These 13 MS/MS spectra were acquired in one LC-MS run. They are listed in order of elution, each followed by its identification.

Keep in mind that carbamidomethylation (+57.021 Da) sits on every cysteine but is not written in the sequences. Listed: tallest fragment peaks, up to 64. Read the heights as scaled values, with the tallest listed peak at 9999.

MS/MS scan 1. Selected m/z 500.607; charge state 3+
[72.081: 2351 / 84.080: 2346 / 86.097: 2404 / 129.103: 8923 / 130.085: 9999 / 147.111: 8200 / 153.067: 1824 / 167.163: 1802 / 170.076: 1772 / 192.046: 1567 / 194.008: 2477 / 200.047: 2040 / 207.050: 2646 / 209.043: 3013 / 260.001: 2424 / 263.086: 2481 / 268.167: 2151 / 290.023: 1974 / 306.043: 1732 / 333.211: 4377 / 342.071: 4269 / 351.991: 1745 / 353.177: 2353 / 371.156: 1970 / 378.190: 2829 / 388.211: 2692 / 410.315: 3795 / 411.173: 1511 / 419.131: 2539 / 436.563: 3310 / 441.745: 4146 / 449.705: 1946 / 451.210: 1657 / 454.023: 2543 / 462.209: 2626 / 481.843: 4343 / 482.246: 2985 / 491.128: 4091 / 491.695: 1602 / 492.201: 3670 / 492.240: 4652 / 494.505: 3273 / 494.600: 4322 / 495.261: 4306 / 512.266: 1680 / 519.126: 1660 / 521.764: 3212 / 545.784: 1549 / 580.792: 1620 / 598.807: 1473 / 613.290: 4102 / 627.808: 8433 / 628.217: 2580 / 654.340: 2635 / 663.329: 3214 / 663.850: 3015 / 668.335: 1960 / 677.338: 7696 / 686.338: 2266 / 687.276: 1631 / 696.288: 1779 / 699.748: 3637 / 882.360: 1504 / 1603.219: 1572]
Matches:
1. ERPDREDVAVSVK (prob. 90%)
Theoretical neutral mass: 1498.7740 Da
Source protein: FAD-dependent oxidoreductase (fixC, I3R5W1)
Taxon: Haloferax mediterranei
Fragment matches: {"147.11": "y1", "333.21": "y3", "654.34": "b5", "449.71": "b7++", "627.81": "b11++", "677.34": "b12++", "129.10": "y1-H2O", "130.09": "y1-NH3", "598.81": "y11-H2O++", "668.34": "b12-H2O++", "494.60": "prec-H2O+++", "72.08": "imm V", "84.08": "imm K-NH3"}

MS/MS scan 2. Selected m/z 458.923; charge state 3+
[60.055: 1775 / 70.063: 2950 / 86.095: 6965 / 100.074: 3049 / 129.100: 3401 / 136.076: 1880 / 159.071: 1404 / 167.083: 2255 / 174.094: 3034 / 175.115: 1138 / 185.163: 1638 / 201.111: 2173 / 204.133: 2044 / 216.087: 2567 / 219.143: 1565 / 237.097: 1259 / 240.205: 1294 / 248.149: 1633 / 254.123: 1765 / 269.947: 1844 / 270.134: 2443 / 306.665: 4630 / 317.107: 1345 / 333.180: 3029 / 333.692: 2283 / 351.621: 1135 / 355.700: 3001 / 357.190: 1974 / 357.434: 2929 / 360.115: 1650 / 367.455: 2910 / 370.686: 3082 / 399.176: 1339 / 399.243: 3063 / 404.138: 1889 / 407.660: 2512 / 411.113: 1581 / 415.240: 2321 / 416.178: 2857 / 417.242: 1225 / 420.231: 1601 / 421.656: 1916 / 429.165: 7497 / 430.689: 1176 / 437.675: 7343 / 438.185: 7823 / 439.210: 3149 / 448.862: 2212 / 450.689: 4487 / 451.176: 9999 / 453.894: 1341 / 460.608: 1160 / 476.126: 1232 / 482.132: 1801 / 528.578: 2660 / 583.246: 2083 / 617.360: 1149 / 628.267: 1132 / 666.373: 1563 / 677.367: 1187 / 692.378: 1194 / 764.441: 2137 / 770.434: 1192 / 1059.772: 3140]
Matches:
1. NRKPDVFTVNGK (prob. 90%)
Theoretical neutral mass: 1373.7415 Da
Source protein: Membrane protein (aniA, I3R6M2)
Taxon: Haloferax mediterranei
Fragment matches: {"204.13": "y2", "417.24": "y4", "333.18": "y6++", "764.44": "y7", "136.08": "b2++", "399.24": "b3", "355.70": "b6++", "254.12": "b2-NH3", "692.38": "b6-H2O", "420.23": "b7-H2O++", "70.06": "imm P"}

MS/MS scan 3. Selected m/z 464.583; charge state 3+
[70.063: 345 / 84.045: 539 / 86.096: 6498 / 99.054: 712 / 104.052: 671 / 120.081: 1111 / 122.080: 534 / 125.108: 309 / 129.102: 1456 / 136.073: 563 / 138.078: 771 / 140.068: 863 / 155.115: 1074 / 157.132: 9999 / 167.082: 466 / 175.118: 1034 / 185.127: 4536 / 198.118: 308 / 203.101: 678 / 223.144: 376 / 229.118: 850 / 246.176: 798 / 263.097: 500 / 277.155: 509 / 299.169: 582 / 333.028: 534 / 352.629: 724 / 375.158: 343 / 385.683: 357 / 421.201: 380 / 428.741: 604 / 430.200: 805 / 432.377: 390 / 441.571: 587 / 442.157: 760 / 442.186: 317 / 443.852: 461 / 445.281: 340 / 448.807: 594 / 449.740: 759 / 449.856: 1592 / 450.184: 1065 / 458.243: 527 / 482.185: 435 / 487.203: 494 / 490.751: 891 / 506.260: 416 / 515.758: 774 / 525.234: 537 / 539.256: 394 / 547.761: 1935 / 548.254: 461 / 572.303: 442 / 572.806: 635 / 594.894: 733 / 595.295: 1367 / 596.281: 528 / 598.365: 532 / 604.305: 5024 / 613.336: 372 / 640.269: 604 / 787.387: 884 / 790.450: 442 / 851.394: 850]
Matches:
1. AIIDKGM(ox)ETLER (prob. 90%)
Theoretical neutral mass: 1390.7126 Da
Source protein: Phosphoesterase (hflC, I3R2N0)
Taxon: Haloferax mediterranei
Fragment matches: {"175.12": "y1", "851.39": "y7", "547.76": "y9++", "604.31": "y10++", "185.13": "b2", "598.37": "b6", "539.26": "y9-NH3++", "572.30": "y10-CH4SO++", "595.30": "y10-H2O++", "157.13": "a2", "229.12": "ID internal", "84.05": "imm E-H2O", "86.10": "imm L/I", "104.05": "imm M"}

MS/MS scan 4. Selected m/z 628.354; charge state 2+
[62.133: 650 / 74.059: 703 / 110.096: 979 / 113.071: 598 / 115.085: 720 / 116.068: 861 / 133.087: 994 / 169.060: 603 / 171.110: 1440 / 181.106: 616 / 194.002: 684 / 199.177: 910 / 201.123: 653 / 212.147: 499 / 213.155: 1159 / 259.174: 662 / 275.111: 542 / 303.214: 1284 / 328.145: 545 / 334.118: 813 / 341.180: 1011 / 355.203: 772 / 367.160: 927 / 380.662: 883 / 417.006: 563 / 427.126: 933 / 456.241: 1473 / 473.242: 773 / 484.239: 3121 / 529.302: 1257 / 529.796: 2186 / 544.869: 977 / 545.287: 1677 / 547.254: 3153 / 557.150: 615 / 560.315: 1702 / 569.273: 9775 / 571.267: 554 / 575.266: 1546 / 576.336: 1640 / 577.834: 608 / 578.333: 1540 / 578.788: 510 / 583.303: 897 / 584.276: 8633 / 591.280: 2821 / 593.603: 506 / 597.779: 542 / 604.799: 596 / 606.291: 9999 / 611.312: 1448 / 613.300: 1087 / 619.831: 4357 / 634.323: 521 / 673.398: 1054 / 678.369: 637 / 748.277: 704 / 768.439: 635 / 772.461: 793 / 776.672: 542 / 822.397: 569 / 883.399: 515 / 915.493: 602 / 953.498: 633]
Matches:
1. TPEGVVLAADKR (prob. 99%)
Theoretical neutral mass: 1254.6932 Da
Source protein: Proteasome subunit alpha (psmA, I3R3K5)
Taxon: Haloferax mediterranei
Fragment matches: {"303.21": "y2", "560.32": "y5", "673.40": "y6", "772.46": "y7", "529.30": "y10++", "577.83": "y11++", "328.15": "b3", "484.24": "b5", "583.30": "b6", "953.50": "b10", "367.16": "b4-H2O", "678.37": "b7-H2O", "74.06": "a1", "171.11": "a2", "456.24": "a5", "619.83": "prec-NH3++"}

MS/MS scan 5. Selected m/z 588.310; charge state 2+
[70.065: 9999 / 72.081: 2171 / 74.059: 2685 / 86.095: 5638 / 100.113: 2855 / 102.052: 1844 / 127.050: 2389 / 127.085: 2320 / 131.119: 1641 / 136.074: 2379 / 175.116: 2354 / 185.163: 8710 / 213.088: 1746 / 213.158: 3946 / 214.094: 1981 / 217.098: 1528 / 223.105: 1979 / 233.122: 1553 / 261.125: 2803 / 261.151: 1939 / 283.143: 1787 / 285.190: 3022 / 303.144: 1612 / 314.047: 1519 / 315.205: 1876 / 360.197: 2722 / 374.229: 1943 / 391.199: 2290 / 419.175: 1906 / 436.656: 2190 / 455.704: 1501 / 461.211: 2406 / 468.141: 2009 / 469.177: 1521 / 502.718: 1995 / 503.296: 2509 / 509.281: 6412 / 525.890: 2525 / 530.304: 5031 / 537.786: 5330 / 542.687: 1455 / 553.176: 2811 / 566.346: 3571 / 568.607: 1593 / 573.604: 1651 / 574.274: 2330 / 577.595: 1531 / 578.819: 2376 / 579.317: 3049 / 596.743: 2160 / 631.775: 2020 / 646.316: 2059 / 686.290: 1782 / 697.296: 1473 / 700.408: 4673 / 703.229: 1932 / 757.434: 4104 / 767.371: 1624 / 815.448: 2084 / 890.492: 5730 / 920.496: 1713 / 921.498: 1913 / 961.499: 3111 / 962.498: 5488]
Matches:
1. TGPYGGLAVGQR (prob. 99%)
Theoretical neutral mass: 1174.6095 Da
Fragment matches: {"175.12": "y1", "360.20": "y3", "530.30": "y5", "700.41": "y7", "757.43": "y8", "920.50": "y9", "509.28": "y10++", "537.79": "y11++", "646.32": "b7", "74.06": "a1", "391.20": "YGGL internal", "70.07": "imm P", "72.08": "imm V", "86.10": "imm L/I", "136.07": "imm Y", "921.50": "y9 isotope"}

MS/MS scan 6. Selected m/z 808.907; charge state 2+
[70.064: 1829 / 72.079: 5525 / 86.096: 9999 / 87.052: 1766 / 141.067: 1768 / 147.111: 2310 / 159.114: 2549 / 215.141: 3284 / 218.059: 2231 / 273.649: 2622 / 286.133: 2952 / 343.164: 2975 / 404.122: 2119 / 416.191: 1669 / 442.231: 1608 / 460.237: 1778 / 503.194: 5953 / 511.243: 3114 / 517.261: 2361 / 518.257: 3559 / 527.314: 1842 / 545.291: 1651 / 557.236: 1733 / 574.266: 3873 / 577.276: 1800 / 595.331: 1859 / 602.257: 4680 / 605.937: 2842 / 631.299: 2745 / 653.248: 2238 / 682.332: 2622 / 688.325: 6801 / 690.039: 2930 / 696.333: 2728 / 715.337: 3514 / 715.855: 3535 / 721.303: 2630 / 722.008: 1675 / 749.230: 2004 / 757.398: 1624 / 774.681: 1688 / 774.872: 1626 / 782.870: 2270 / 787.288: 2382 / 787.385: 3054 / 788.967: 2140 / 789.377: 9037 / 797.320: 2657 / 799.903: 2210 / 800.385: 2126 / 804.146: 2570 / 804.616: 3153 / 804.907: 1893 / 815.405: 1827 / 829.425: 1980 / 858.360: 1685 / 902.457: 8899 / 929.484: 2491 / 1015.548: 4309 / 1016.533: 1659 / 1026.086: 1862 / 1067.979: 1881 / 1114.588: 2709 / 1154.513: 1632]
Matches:
1. ADVGCVLLTGNGPSEK (prob. 99%)
Theoretical neutral mass: 1615.7876 Da
Source protein: 1,4-dihydroxy-2-naphthoyl-CoA synthase (menB, I3R4S7)
Taxon: Haloferax mediterranei
Fragment matches: {"147.11": "y1", "460.24": "y4", "517.26": "y5", "631.30": "y6", "688.33": "y7", "789.38": "y8", "902.46": "y9", "1015.55": "y10", "715.86": "y14++", "343.16": "b4", "503.19": "b5", "602.26": "b6", "715.34": "b7", "929.48": "b9", "442.23": "y4-H2O", "574.27": "a6", "799.90": "prec-H2O++", "800.39": "prec-NH3++", "218.06": "GC internal", "70.06": "imm P", "72.08": "imm V", "86.10": "imm L/I"}

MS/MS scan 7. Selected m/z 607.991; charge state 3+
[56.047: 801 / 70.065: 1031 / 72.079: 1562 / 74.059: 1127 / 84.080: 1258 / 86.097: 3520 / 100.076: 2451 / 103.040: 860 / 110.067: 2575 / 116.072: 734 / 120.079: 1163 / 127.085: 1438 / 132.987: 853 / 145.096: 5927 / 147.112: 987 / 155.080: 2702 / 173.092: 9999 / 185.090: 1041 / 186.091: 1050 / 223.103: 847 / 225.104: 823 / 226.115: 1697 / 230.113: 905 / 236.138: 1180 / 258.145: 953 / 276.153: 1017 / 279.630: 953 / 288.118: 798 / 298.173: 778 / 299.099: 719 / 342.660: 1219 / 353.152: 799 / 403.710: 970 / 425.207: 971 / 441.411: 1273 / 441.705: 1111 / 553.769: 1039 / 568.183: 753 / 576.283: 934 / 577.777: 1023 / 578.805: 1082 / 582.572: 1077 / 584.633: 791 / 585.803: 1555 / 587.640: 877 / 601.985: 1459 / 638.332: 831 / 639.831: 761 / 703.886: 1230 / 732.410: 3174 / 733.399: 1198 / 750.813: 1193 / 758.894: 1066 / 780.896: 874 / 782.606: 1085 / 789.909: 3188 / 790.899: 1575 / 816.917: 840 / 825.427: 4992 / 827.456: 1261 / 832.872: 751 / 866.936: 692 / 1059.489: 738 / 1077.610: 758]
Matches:
1. ATADGETVHLGGPNLIEK (prob. 90%)
Theoretical neutral mass: 1820.9268 Da
Fragment matches: {"147.11": "y1", "74.06": "y1++", "276.15": "y2", "827.46": "y8", "1077.61": "y10", "703.89": "y13++", "732.41": "y14++", "789.91": "y15++", "825.43": "y16++", "173.09": "b2", "441.71": "b9++", "258.15": "y2-H2O", "780.90": "y15-H2O++", "816.92": "y16-NH3++", "866.94": "y17-H2O++", "155.08": "b2-H2O", "226.12": "b3-H2O", "145.10": "a2", "601.99": "prec-H2O+++", "288.12": "TAD internal", "70.07": "imm P", "72.08": "imm V", "84.08": "imm K-NH3", "86.10": "imm L/I"}

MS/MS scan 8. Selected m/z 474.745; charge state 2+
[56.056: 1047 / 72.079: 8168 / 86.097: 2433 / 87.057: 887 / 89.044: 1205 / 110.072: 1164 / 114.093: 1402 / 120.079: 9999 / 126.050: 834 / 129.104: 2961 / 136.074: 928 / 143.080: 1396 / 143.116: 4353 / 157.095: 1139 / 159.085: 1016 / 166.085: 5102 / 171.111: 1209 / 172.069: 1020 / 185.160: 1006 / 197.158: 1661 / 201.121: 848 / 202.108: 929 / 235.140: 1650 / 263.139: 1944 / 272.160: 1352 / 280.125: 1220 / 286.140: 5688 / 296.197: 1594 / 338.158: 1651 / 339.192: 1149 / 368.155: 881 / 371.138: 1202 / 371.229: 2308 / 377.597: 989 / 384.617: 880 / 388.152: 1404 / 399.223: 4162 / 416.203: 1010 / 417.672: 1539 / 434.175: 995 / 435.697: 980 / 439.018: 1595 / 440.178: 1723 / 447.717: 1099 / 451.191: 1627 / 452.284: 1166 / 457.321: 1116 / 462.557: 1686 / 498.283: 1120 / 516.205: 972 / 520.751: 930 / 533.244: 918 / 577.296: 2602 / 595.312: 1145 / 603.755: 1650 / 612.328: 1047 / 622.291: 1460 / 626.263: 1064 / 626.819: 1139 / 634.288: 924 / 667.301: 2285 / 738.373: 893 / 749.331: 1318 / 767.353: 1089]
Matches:
1. VADIVNGNF (prob. 99%)
Theoretical neutral mass: 947.4712 Da
Source protein: Fe3+-hydroxamate ABC transporter substrate-binding protein (HFX_1529, I3R4S6)
Taxon: Haloferax mediterranei
Fragment matches: {"166.09": "y1", "280.13": "y2", "451.19": "y4", "171.11": "b2", "286.14": "b3", "399.22": "b4", "498.28": "b5", "612.33": "b6", "434.18": "y4-NH3", "533.24": "y5-NH3", "595.31": "b6-NH3", "143.12": "a2", "371.23": "a4", "172.07": "NG internal", "72.08": "imm V", "86.10": "imm L/I", "120.08": "imm F"}

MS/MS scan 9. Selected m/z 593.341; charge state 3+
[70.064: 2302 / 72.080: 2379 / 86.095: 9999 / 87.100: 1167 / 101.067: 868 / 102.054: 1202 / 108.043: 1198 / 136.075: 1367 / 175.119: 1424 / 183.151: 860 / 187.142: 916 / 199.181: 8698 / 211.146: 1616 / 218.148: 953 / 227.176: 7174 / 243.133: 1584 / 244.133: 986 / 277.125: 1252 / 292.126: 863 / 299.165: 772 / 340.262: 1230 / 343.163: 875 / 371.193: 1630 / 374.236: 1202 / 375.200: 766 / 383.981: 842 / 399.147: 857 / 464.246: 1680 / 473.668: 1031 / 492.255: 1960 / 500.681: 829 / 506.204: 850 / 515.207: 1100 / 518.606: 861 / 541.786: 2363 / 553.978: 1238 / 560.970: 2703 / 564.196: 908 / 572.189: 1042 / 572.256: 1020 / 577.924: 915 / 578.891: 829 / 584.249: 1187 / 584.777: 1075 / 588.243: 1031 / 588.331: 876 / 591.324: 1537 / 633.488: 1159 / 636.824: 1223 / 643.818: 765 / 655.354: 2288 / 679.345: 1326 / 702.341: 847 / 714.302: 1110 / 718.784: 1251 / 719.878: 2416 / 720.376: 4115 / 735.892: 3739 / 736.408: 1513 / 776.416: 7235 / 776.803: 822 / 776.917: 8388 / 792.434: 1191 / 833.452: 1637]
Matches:
1. LIIEQVVGAPSRPNER (prob. 90%)
Theoretical neutral mass: 1776.9846 Da
Fragment matches: {"175.12": "y1", "492.26": "y9++", "541.79": "y10++", "591.32": "y11++", "655.35": "y12++", "719.88": "y13++", "776.42": "y14++", "227.18": "b2", "340.26": "b3", "199.18": "a2", "243.13": "IE internal", "371.19": "IEQ internal", "70.06": "imm P", "72.08": "imm V", "86.10": "imm L/I", "102.05": "imm E", "87.10": "imm L/I isotope", "720.38": "y13++ isotope", "776.92": "y14++ isotope"}

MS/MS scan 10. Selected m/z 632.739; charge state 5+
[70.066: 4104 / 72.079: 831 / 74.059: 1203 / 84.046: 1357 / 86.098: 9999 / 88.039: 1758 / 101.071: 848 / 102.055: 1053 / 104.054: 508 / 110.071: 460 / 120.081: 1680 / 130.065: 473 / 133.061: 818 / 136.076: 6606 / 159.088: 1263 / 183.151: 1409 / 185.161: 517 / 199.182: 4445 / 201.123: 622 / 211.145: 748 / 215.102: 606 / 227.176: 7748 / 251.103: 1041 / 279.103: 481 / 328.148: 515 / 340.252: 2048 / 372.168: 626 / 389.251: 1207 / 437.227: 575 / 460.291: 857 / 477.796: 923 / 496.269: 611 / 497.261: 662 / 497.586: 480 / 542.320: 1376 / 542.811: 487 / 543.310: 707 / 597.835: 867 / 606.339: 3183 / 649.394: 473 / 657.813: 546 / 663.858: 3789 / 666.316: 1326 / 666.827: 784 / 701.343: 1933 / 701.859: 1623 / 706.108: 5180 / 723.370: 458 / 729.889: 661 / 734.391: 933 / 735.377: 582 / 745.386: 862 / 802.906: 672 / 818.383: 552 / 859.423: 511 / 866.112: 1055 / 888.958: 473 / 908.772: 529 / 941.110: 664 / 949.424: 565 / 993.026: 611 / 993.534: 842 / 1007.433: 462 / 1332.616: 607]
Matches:
1. ILLPETWQGHPLGLDYDQERPQIATLR (prob. 90%)
Theoretical neutral mass: 3158.6513 Da
Source protein: NADH dehydrogenase, subunit CD (Ubiquinone) (nuoCD, I3R386)
Taxon: Haloferax mediterranei
Fragment matches: {"389.25": "y3", "460.29": "y4", "477.80": "y8++", "542.32": "y9++", "606.34": "y10++", "663.86": "y11++", "745.39": "y12++", "497.26": "y12+++", "802.91": "y13++", "993.03": "y17++", "227.18": "b2", "597.84": "y10-NH3++", "649.39": "b6-H2O", "199.18": "a2", "183.15": "LP-CO internal", "211.15": "LP internal", "328.15": "PET internal", "372.17": "WQG internal", "70.07": "imm P", "74.06": "imm T", "84.05": "imm E-H2O", "86.10": "imm L/I", "88.04": "imm D", "101.07": "imm Q", "102.06": "imm E", "110.07": "imm H", "136.08": "imm Y", "993.53": "y17++ isotope"}

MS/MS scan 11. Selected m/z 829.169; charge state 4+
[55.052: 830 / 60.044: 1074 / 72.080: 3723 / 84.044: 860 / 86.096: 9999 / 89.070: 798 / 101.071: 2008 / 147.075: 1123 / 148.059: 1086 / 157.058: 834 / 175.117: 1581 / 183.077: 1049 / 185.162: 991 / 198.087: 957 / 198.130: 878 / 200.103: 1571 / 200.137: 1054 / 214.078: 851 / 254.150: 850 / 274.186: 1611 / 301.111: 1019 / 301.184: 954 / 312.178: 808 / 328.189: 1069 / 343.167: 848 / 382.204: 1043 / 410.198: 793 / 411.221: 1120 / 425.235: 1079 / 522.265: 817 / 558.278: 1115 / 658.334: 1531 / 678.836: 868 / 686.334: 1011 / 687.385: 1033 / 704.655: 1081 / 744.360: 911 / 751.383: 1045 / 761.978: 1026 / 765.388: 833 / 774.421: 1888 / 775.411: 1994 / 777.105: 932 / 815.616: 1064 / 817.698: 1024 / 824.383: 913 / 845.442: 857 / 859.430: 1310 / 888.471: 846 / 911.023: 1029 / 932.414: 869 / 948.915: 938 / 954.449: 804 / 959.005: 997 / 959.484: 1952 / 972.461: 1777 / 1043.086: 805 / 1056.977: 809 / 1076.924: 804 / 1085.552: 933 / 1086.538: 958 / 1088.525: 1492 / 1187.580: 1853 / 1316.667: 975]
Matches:
1. AQSLASGELDIVDGLGAQSSVQVENASNADLVR (prob. 90%)
Theoretical neutral mass: 3312.6434 Da
Source protein: ABC transporter substrate-binding protein (oppA, I3R270)
Taxon: Haloferax mediterranei
Fragment matches: {"175.12": "y1", "274.19": "y2", "687.39": "y6", "774.42": "y7", "845.44": "y8", "959.48": "y9", "1088.53": "y10", "1187.58": "y11", "658.33": "y12++", "751.38": "y14++", "200.10": "b2", "558.28": "b6", "744.36": "b8", "972.46": "b10", "1085.55": "b11", "183.08": "b2-NH3", "382.20": "b4-H2O", "954.45": "b10-H2O", "301.11": "NAD internal", "60.04": "imm S", "72.08": "imm V", "84.04": "imm E-H2O", "86.10": "imm L/I", "101.07": "imm Q"}

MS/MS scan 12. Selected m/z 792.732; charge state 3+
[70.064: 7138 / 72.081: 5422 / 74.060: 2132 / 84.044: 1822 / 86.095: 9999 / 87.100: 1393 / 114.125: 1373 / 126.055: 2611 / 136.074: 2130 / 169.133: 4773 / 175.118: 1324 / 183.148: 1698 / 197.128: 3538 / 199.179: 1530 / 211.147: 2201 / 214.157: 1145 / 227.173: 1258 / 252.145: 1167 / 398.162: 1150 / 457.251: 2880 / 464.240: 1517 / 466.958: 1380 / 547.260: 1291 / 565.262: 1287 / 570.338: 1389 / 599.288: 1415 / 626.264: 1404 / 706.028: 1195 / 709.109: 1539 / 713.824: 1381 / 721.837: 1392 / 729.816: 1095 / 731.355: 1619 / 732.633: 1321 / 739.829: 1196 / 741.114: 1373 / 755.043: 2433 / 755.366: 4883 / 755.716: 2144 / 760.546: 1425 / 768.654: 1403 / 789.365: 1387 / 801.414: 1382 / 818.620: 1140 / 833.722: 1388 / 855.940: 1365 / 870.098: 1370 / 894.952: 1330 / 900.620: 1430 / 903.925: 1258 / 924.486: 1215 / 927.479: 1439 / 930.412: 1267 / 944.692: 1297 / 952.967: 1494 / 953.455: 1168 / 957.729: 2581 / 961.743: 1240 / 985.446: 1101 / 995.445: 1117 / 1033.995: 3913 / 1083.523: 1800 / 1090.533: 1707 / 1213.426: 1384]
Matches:
1. IPVYDLVDEEIYYGHLPANR (prob. 90%)
Theoretical neutral mass: 2375.1798 Da
Source protein: 2,3,4,5-tetrahydropyridine-2,6-carboxylate N-succinyltransferase (dapD, I3R3L3)
Taxon: Haloferax mediterranei
Fragment matches: {"175.12": "y1", "457.25": "y4", "570.34": "y5", "927.48": "y8", "464.24": "y8++", "1090.53": "y9", "731.36": "y12++", "894.95": "y15++", "1034.00": "y17++", "1083.52": "y18++", "211.15": "b2", "903.93": "b15++", "183.15": "a2", "70.06": "imm P", "72.08": "imm V", "84.04": "imm E-H2O", "86.10": "imm L/I", "136.07": "imm Y", "87.10": "imm L/I isotope"}

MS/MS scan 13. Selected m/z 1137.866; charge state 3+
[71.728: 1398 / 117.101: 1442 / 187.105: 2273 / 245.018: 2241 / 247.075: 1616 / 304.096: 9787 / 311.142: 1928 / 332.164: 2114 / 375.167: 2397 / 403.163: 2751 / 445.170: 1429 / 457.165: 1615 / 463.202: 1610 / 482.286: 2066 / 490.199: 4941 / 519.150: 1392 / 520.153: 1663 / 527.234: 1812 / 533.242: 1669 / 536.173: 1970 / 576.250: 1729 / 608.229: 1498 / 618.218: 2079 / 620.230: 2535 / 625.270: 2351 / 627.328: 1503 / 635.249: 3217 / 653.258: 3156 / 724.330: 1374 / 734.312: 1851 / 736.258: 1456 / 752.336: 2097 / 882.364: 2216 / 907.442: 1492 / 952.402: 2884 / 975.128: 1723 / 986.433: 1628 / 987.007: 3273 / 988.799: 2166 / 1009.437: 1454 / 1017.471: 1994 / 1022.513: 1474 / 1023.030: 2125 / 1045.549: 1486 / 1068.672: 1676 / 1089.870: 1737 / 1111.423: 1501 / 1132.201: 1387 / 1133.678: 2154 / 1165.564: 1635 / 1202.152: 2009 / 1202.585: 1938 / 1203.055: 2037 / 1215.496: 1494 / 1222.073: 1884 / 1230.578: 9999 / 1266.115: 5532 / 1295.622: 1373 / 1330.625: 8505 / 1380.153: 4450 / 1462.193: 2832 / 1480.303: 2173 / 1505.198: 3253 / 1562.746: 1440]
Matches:
1. GMDVSYVEAGDEDAPTLVFLHGINAAGSSGEFR (prob. 90%)
Theoretical neutral mass: 3410.5725 Da
Source protein: Alpha/beta hydrolase (mhpC, I3R2R5)
Taxon: Haloferax mediterranei
Fragment matches: {"1165.56": "y12", "1562.75": "y15", "987.01": "y19++", "1230.58": "y24++", "1330.63": "y26++", "1380.15": "y27++", "1505.20": "y29++", "304.10": "b3", "403.16": "b4", "490.20": "b5", "653.26": "b6", "752.34": "b7", "952.40": "b9", "1009.44": "b10", "1266.12": "b24++", "1222.07": "y24-NH3++", "635.25": "b6-H2O", "734.31": "b7-H2O", "375.17": "a4", "724.33": "a7", "1132.20": "prec-NH3+++", "247.08": "MD internal"}

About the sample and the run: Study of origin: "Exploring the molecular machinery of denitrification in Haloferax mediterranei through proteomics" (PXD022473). Derived from Haloferax mediterranei ATCC 33500. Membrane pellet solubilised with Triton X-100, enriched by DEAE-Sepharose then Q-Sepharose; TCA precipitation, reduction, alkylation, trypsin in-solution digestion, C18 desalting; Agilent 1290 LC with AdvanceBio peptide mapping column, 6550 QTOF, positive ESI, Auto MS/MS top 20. Sample conditions: strain: R-4 (ATCC 33500); material: membrane fraction (detergent micelles); genotype: wild type; treatment: anaerobic with 50 mM nitrate (denitrifying); time: 6 days anaerobic incubation; medium: 20% salt water with 0.5% yeast extract; extract: Triton X-100 solubilised membrane proteins; method: reversed-phase peptide LC, positive ESI QTOF, Auto MS/MS. The peptides come from proteins digested with trypsin. The peptide ions were fragmented by CID.